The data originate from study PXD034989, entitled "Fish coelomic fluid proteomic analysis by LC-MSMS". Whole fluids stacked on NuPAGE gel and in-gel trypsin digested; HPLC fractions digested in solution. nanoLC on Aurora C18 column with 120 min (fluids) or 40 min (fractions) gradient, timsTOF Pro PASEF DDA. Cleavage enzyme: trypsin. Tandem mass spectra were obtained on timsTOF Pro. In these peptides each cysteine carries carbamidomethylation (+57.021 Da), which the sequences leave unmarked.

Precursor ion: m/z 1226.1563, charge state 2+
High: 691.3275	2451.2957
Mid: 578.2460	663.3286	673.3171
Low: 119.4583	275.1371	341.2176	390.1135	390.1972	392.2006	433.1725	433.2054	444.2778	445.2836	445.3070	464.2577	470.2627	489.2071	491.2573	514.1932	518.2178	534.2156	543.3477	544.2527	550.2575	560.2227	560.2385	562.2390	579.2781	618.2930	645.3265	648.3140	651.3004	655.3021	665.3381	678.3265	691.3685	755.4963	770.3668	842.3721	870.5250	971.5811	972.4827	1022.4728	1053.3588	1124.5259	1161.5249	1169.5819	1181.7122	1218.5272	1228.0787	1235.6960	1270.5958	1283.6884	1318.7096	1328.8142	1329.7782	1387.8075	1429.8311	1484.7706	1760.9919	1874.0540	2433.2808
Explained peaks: 2451.30 precursor, 691.33 b6, 578.25 b5, 673.32 b6-H2O, 663.33 a6, 543.35 y5, 1760.99 y16, 1874.05 y17, 1270.60 b11, 870.53 y8, 560.24 b5-H2O, 1181.71 y11, 1429.83 y13, 971.58 y9, 444.28 y4, 755.50 y7, 433.21 int. PSFT, 770.37 b7-H2O, 1022.47 b9
Peptide: TAEFEIPSFTFPLTDLVVPSIK, 90%
Mods: none; Theoretical neutral mass: 2450.2985 Da; Mass error: -0.2 ppm; Bonds covered: 9 of 21; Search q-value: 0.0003